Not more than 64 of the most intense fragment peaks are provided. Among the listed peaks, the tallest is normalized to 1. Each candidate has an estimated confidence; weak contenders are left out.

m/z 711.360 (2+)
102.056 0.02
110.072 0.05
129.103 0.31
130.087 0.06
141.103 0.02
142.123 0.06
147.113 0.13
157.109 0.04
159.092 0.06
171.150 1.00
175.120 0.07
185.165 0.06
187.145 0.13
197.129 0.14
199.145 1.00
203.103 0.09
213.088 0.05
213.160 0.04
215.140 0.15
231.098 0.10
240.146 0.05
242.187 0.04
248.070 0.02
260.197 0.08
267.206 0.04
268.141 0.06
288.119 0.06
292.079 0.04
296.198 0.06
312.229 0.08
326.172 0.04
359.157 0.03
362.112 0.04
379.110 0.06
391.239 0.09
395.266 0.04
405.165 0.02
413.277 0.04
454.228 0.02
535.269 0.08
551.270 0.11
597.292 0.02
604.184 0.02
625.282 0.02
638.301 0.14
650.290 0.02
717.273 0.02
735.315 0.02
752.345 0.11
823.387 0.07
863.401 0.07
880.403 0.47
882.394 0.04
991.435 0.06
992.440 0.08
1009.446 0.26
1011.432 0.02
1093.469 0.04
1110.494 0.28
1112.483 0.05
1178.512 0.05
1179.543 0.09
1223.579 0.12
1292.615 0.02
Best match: VVITEGANSC[+57.0215]MLK
Estimated probability: 0.99
Formula: C59H104N16O20S2
Calculated monoisotopic mass: 1420.7054 Da
Explained intensity: 84%
Cleavages seen: 11 of 12
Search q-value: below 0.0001
Residues whose order the peaks leave open: none
Explained peaks: 147.11 [y1]; 260.20 [y2]; 391.24 [y3]; 551.27 [y4]; 638.30 [y5]; 752.35 [y6]; 823.39 [y7]; 880.40 [y8]; 1009.45 [y9]; 1110.49 [y10]; 1223.58 [y11]; 199.15 [b2]; 312.23 [b3]; 413.28 [b4]; 129.10 [y1-H2O]; 130.09 [y1-NH3]; 242.19 [y2-H2O]; 735.32 [y6-NH3]; 991.44 [y9-H2O]; 1093.47 [y10-NH3]; 395.27 [b4-H2O]; 171.15 [a2]; 185.17 [internal-VI-CO]; 187.15 [internal-IT-CO]; 197.13 [internal-IT-H2O]; 203.10 [internal-TE-CO]; 213.09 [internal-TE-H2O]; 213.16 [internal-VI]; 215.14 [internal-IT]; 231.10 [internal-TE]; 248.07 [internal-SC[+57.0215]]; 288.12 [internal-TEG]; 292.08 [internal-C[+57.0215]M]; 359.16 [internal-TEGA]; 362.11 [internal-NSC[+57.0215]]; 379.11 [internal-SC[+57.0215]M]; 405.17 [internal-C[+57.0215]ML]; 102.06 [immonium E]; 992.44 [y9-H2O M+1]

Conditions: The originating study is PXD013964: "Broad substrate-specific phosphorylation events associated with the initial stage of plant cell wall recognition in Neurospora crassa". Biological source: Neurospora crassa. Recorded for this sample: strain: FGSC 2489; genotype: wild type; medium: Vogel's salts, pre-grown on 2% sucrose; treatment: cellobiose; dose: 0.5%; time: 2 minute. Digest: trypsin. Note that the instrument was Q Exactive.